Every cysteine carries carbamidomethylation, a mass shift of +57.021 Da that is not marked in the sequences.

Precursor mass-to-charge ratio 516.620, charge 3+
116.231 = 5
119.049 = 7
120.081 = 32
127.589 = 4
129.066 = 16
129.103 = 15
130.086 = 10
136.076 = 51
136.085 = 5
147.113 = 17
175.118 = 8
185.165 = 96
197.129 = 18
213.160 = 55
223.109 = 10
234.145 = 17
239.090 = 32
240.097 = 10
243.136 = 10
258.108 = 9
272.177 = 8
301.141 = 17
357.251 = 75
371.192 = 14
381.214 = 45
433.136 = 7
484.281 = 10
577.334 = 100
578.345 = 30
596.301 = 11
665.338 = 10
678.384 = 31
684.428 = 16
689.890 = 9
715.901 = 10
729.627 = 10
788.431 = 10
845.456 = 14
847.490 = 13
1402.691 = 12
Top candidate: VLEQLTGQTPVFSK with an M+1 precursor, high, 85%; other, very low, 15%
Mods: none
Chemical formula: C70H115N17O22
Calculated monoisotopic mass: 1545.8403 Da
Matched intensity: 58%
Protein's organism: Homo sapiens
Precursor neutral mass: 1546.838 Da (M+1 peak)
Order not fixed by the main ion series: V1-L2, E3-Q8, P10-V11
Explained peaks:
Imm-F: 120.081
y1-H2O: 129.103
y1-NH3: 130.086
y1: 147.113
a2: 185.165
int(PV): 197.129
b2: 213.160
y2: 234.145
int(EQ-H2O): 240.097
int(LE): 243.136
int(EQ): 258.108
int(LEQ): 371.192
y3: 381.214
int(LEQL): 484.281
y5: 577.334
y6: 678.384
y7-H2O: 788.431
y8-H2O: 845.456

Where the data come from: Material from Homo sapiens was analysed. Digestion of the proteins employed trypsin. The experiment used HCD for fragmentation.